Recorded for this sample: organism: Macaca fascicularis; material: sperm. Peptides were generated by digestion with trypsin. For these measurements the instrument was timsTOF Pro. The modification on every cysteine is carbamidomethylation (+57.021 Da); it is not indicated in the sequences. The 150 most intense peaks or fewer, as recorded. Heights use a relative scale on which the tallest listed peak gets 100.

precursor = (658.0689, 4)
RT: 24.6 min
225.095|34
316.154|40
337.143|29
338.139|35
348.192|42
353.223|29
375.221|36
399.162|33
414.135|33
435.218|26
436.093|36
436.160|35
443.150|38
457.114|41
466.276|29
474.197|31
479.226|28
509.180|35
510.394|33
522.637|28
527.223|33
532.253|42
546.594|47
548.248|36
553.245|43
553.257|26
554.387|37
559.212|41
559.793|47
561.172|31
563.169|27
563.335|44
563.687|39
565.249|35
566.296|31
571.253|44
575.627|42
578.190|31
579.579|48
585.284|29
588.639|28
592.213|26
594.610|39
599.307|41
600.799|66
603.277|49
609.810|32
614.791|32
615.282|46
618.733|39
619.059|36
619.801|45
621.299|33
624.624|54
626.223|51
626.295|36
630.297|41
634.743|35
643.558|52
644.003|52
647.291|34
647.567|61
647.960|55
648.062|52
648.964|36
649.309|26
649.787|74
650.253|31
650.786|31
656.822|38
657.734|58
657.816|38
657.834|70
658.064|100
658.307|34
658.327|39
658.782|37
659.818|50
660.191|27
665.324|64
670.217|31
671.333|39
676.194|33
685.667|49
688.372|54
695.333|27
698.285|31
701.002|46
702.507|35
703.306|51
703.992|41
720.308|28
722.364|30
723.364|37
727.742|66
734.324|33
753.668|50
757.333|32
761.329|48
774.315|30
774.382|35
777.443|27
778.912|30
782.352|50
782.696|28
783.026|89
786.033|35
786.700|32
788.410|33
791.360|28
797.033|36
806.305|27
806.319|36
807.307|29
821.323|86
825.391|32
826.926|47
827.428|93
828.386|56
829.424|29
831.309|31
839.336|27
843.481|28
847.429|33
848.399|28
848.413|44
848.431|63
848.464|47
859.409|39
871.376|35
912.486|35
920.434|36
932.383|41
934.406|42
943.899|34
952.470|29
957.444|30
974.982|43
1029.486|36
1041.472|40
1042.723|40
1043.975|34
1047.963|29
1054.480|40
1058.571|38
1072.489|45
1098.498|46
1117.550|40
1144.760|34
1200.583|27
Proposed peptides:
1. LKECCDK[Carbamyl]PLLEKSHCIAEVEK	25%
2. LK[Carbamyl]ECCDKPLLEKSHCIAEVEK	5%
Positional isomers that this scan does not fully resolve.
Annotated peaks, taking the likeliest candidate:
b5-H2O^2+	337.143
b3-H2O	353.223
y3	375.221
y10^2+	600.799
b15^3+	647.960
y11^2+	665.324
b16^3+	685.667
y6	688.372
b6	806.319
y14^2+	826.926
y14^2+ M+1	827.428
b20^3+	828.386
y7	848.413
y15^2+	912.486
y9-H2O	1054.480
y9	1072.489
y10	1200.583